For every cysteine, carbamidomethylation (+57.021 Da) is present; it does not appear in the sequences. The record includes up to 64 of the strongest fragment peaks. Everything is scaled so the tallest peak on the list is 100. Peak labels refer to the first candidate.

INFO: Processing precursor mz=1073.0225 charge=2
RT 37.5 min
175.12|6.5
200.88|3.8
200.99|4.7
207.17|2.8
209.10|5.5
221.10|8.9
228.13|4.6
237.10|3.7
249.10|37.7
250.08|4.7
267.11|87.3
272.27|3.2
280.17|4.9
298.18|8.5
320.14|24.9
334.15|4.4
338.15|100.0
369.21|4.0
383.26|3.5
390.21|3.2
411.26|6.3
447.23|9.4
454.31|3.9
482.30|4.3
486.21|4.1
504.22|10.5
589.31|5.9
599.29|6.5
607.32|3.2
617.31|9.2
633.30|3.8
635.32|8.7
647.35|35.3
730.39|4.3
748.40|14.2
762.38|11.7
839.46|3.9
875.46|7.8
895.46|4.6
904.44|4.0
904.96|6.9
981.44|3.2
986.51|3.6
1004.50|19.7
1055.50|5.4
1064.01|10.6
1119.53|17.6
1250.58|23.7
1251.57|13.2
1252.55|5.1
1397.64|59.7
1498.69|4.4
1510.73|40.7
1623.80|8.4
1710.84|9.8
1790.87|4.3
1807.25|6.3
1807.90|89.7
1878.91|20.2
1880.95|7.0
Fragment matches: 175.12 (y1+), 209.10 (int(HA)), 249.10 (b2-H2O+), 267.11 (b2+), 280.17 (int(PSI-H2O)), 298.18 (int(PSI)), 320.14 (b3-H2O+), 338.15 (b3+), 369.21 (int(APSI)), 390.21 (y3+), 411.26 (int(PSII)), 447.23 (y4+), 504.22 (b5-H2O+), 617.31 (b6-H2O+), 635.32 (b6+), 647.35 (y6+), 730.39 (b7-H2O+), 748.40 (b7+), 762.38 (y7+), 875.46 (y8+), 895.46 (b8+), 986.51 (y9-H2O+), 1004.50 (y9+), 1064.01 (parent-H2O++), 1119.53 (y10+), 1250.58 (y11+), 1252.55 (b11-H2O+), 1397.64 (y12+), 1498.69 (b13+), 1510.73 (y13+), 1623.80 (y14+), 1710.84 (y15+), 1790.87 (y16-NH3+), 1807.90 (y16+), 1878.91 (y17+)
Best candidate: EHAPSIIFMDEIDSIGSQR - confident
Mods: none
Calculated mass: 2144.0208 Da
Error: +4.5 ppm
Bond coverage: 15 of 18
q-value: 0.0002
Measured neutral mass: 2144.030 Da
Stretches of unproven order: E1-H2, S14-I15, S17-Q18

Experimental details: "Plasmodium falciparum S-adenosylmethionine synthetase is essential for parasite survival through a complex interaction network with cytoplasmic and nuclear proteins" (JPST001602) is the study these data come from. Sample details: organism: Plasmodium falciparum; strain: NF54; extract: streptavidin pull-down of biotinylated proteins; method: nanoLC-MS/MS Orbitrap Exploris 480 DDA positive mode. Protease for the digest: trypsin. The technique used to fragment the peptides was HCD.